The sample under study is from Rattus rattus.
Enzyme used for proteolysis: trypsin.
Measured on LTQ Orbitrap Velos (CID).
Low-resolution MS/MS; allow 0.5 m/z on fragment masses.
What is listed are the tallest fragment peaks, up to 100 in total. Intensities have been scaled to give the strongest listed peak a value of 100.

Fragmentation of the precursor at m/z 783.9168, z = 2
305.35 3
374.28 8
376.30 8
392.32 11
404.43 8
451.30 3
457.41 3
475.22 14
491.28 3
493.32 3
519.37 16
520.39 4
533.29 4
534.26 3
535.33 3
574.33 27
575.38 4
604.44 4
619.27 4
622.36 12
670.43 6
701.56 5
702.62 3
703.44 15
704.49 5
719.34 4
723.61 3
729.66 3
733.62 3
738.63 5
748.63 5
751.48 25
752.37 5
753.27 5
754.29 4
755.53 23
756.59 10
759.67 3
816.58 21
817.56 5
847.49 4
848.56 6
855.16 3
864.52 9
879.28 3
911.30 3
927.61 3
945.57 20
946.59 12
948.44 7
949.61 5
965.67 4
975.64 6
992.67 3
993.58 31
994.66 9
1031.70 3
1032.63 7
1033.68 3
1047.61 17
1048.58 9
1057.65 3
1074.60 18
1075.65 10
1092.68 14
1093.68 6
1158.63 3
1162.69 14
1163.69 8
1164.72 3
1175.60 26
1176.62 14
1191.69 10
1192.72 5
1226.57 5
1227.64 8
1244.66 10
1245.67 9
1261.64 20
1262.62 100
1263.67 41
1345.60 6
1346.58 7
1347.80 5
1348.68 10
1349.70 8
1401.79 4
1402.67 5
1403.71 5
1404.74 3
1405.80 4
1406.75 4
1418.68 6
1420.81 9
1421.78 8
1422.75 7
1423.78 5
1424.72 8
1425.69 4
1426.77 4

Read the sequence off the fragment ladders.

The precursor ion (m/z 783.9168, charge 2+) has a neutral mass of 1565.819 Da.

y series, read from the C-terminus, beginning at water plus a proton (19.018):
y ion 376.30: +357.28 = a stretch of undetermined residues
y ion 574.33: +198.03 = a gap that fits P + T, or V + V (order open)
y ion 703.44: +129.11 = E
y ion 816.58: +113.14 = L/I
y ion 945.57: +128.99 = E
y ion 1074.60: +129.03 = E
y ion 1175.60: +101.00 = T
Delta (MH+ - last y): 391.23 = S with the terminal +304.21

The b series is read from the N-terminus and starts from a proton (1.007):
b1 392.32: +391.31 = S with the terminal +304.21
b2 493.32: +101.00 = T
b3 622.36: +129.04 = E
b4 751.48: +129.12 = E
b5 864.52: +113.04 = L/I
b6 993.58: +129.06 = E
b7 1092.68: +99.10 = V
b8 1191.69: +99.01 = V
Spacing between the final b ion and MH+ minus water: 357.13 = a stretch of undetermined residues

Result: (+304.21)-STEELEVV(357.28 Da), incomplete where a mass is shown. Each L may be isoleucine.

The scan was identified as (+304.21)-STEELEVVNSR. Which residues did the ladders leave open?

NSR accounts for the 357.28 gap (calc. 357.176).
Peptide mass: 1565.820 Da (calculated).

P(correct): 0.99
Assignments: y3 (376.30); y5 (574.33); y6 (703.44); y7 (816.58); y8 (945.57); y9 (1074.60); y10 (1175.60); b1 (392.32); b2 (493.32); b3 (622.36); b4 (751.48); b5 (864.52); b6 (993.58); b7 (1092.68); b8 (1191.69); y8-18 (927.61); y9-17 (1057.65); y10-17 (1158.63); b3-18 (604.44); b6-18 (975.64); y4 or b2-18 (475.22); y5 isotope (575.38); y6 isotope (704.49); b4 isotope (752.37); y7 isotope (817.56); y8 isotope (946.59); b6 isotope (994.66); y9 isotope (1075.65); b7 isotope (1093.68); y10 isotope (1176.62); b8 isotope (1192.72)